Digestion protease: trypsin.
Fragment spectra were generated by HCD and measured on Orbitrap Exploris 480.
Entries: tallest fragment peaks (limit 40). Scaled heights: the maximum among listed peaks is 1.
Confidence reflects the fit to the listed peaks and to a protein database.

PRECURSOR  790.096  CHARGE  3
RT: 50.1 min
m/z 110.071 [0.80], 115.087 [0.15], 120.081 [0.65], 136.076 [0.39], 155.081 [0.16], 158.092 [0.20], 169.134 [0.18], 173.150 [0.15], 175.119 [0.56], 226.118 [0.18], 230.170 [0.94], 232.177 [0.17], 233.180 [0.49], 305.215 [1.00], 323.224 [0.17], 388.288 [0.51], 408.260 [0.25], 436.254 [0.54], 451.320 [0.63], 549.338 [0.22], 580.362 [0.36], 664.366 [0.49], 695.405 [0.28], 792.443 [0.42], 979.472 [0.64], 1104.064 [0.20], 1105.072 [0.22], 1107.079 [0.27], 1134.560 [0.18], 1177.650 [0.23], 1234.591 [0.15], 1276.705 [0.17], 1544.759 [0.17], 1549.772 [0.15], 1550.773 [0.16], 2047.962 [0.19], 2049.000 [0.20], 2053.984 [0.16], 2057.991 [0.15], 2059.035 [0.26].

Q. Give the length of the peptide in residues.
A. It contains 16 residues.

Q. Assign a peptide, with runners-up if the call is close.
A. {"[+304.2071]-MLDAEDIVGTARPDEK[+304.2071]": "very strong, 99%"}

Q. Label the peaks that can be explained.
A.
mz,ion
305.22,whole tag
408.26,a1
436.25,b1
451.32,y1
549.34,b2
580.36,y2
664.37,b3
695.41,y10++
792.44,y4
979.47,b6
1177.65,y8

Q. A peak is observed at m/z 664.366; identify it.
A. Identity of m/z 664.366: b3 - the first 3 residues (MLD), charge 1+.

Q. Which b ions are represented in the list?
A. b1, b2, b3 and b6.